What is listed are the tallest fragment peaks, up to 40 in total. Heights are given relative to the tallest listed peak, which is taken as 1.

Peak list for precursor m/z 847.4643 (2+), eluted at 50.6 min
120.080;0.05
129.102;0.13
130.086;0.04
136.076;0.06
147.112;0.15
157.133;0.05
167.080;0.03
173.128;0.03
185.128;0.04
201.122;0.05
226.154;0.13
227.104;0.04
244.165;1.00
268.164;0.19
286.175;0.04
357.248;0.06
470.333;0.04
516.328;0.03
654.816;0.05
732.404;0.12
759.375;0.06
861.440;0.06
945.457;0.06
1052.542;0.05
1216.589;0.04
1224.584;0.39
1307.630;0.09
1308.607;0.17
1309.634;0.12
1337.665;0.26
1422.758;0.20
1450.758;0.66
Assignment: RVFITDEFTDLLPK
Confidence: 99%
Molecular formula: C79H124N18O23
Theoretical neutral mass: 1692.9087 Da
Intensity explained: 74%
Bond coverage: 7 of 13
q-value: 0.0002
Species: Nezara viridula
Neutral mass: 1692.914 Da
Fragment annotation: {"immonium F": 120.080, "y(1)-H2O": 129.102, "y(1)-NH3": 130.086, "y(1)": 147.112, "y(2)-H2O": 226.154, "y(2)": 244.165, "y(3)": 357.248, "y(4)": 470.333, "b(4)": 516.328, "b(6)": 732.404, "b(7)": 861.440, "b(10)": 1224.584, "b(11)": 1337.665, "a(12)": 1422.758, "b(12)": 1450.758}

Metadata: The material is from Nezara viridula. The peptides result from digestion with trypsin. Note that the instrument was Q Exactive Plus.